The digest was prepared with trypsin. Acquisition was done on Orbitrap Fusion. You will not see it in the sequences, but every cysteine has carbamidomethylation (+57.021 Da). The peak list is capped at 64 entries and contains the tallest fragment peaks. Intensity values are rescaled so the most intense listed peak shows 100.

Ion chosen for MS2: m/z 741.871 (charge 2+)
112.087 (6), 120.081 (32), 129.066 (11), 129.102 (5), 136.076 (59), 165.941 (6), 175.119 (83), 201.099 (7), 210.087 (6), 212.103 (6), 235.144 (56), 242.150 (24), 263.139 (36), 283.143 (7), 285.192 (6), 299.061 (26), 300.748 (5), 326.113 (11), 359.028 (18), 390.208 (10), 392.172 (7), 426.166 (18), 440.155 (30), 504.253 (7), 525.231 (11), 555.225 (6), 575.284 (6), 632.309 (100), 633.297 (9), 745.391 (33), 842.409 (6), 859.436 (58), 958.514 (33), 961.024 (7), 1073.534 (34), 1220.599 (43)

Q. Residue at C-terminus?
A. Arginine [R].

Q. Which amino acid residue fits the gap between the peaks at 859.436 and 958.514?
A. The residue matching the gap of 99.078 is valine (V), residue mass 99.068.

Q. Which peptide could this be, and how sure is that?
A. VYFDVNIGANSAGR
Probability: 99%

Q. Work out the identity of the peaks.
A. 175.119 [y1 +R], 390.208 [y4 +SAG], 504.253 [y5 +N], 575.284 [y6 +A], 632.309 [y7 +G], 745.391 [y8 +I], 859.436 [y9 +N], 958.514 [y10 +V], 1073.534 [y11 +D], 1220.599 [y12 +F], 263.139 [b2 +VY], 525.231 [b4 +FD], 842.409 [y9-NH3], 235.144 [a2], 129.066 [internal GA], 242.150 [internal IGA], 426.166 [internal YFD], 112.087 [R-NH3 immonium], 120.081 [F immonium], 136.076 [Y immonium]

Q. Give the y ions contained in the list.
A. y1, y4, y5, y6, y7, y8, y9, y10, y11 and y12.

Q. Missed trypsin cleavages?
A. Missed cleavages: none.

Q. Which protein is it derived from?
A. Peptidyl-prolyl cis-trans isomerase (CHLRE_12g495951v5, A8JDL5), residues 41 to 54.